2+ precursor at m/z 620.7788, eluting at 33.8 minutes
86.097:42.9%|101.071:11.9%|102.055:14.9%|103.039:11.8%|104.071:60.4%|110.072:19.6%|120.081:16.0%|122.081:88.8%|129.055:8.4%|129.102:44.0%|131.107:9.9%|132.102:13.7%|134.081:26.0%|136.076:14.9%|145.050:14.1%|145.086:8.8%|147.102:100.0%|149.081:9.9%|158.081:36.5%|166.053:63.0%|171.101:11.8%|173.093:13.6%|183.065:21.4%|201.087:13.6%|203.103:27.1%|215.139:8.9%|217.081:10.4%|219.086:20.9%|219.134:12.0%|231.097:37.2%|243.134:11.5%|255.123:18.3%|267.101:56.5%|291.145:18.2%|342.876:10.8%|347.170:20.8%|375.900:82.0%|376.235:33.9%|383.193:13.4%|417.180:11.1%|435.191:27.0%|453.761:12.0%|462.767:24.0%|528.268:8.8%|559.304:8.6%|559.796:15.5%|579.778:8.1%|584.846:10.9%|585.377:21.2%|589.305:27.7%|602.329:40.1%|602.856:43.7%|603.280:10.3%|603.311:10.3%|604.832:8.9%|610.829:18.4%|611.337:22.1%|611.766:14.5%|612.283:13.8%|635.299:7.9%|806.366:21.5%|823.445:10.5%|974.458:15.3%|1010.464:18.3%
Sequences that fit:
#1 TEFKEGNPATM[+15.9949] (99%)
PTMs: oxidation on M11
Molecular formula: C52H81N13O20S
Monoisotopic mass: 1239.5442 Da
Precursor error: -0.9 ppm
Share of listed intensity explained: 21%
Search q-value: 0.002
Taxon: Homo sapiens
Measured neutral mass: 1239.543 Da
Order taken from the database: T1-E2, F3-E5, G6-N7, P8-A9
Identified fragments:
86.097:42.9% unknown|101.071:11.9% unknown|102.055:14.9% imm E|103.039:11.8% unknown|104.071:60.4% unknown|110.072:19.6% unknown|120.081:16.0% imm F|122.081:88.8% unknown|129.055:8.4% unknown|129.102:44.0% unknown|131.107:9.9% unknown|132.102:13.7% unknown|134.081:26.0% unknown|136.076:14.9% unknown|145.050:14.1% unknown|145.086:8.8% unknown|147.102:100.0% unknown|149.081:9.9% unknown|158.081:36.5% unknown|166.053:63.0% y1|171.101:11.8% unknown|173.093:13.6% unknown|183.065:21.4% unknown|201.087:13.6% unknown|203.103:27.1% a2|215.139:8.9% unknown|217.081:10.4% unknown|219.086:20.9% unknown|219.134:12.0% unknown|231.097:37.2% b2|243.134:11.5% unknown|255.123:18.3% unknown|267.101:56.5% y2|291.145:18.2% unknown|342.876:10.8% unknown|347.170:20.8% unknown|375.900:82.0% unknown|376.235:33.9% unknown|383.193:13.4% unknown|417.180:11.1% y4-18|435.191:27.0% y4|453.761:12.0% unknown|462.767:24.0% unknown|528.268:8.8% unknown|559.304:8.6% unknown|559.796:15.5% unknown|579.778:8.1% unknown|584.846:10.9% unknown|585.377:21.2% unknown|589.305:27.7% unknown|602.329:40.1% unknown|602.856:43.7% unknown|603.280:10.3% unknown|603.311:10.3% unknown|604.832:8.9% unknown|610.829:18.4% unknown|611.337:22.1% unknown|611.766:14.5% unknown|612.283:13.8% unknown|635.299:7.9% b5|806.366:21.5% b7|823.445:10.5% unknown|974.458:15.3% b9|1010.464:18.3% y9

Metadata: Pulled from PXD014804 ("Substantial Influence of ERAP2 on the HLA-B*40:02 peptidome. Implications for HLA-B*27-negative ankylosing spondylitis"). Material from Homo sapiens was analysed. The sample: strain: HMy2.C1R transfected with HLA-B*40:02; material: B lymphoblastoid cells; extract: HLA class I-bound peptides (W6/32 immunoaffinity, acid elution). No digest: the peptides were measured without adding a protease. Instrument: Q Exactive, HCD.